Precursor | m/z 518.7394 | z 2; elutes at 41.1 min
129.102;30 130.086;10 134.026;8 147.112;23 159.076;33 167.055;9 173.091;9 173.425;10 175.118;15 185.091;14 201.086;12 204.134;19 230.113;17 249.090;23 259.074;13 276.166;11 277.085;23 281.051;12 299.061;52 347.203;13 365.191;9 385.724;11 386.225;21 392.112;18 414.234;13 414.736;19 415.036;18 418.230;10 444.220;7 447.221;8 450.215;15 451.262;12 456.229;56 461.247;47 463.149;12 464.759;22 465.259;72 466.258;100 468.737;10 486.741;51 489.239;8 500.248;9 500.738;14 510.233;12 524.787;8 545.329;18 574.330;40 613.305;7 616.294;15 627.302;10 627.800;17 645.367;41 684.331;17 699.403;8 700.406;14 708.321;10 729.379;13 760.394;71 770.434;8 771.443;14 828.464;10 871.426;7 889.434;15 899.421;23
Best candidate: M[Oxidation]EDALNATR (prob. 99%)
Elemental formula: C40H69N13O17S
Monoisotopic mass: 1035.4655 Da
Mass error: -1.2 ppm
Share of listed intensity explained: 31%
Bonds covered: 8 of 8
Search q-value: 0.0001
Observed mass: 1035.464 Da
Residues the ladder does not order: none
Peak identities:
760.394,y7
486.741,parent-CH4SO^2+
461.247,y4
645.367,y6
574.330,y5
277.085,b2
249.090,a2
392.112,b3
175.118,y1
889.434,y8
347.203,y3
259.074,b2-H2O
463.149,b4
276.166,y2
444.220,y4-NH3
871.426,y8-H2O

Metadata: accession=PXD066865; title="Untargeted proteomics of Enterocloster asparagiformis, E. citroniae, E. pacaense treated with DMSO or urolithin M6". Sample conditions: material: cell lysate; treatment: vehicle (DMSO); time: 4 h. Protease for the digest: trypsin. Instrument = Orbitrap Fusion.